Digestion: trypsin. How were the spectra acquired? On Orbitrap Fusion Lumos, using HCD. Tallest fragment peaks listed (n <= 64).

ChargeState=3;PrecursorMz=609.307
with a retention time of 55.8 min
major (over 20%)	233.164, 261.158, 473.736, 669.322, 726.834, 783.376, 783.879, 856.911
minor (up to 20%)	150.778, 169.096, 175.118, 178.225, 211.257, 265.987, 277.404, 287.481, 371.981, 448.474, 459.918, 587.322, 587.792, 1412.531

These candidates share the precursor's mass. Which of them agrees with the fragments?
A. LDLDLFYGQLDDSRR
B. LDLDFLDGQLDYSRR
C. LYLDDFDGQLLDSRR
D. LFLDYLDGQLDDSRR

D, sequence LFLDYLDGQLDDSRR. b and y ions matched in the spectrum: 3 for A, 2 for B, 2 for C and 8 for D.

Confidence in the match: secure, 99%
Ions assigned: y13^2 iso1 783.879; y13^2 783.376; y8^2 473.736; a2 233.164; y11^2 669.322; y12^2 726.834; b2 261.158; y14^2 856.911; y10^2 587.792; y1 175.118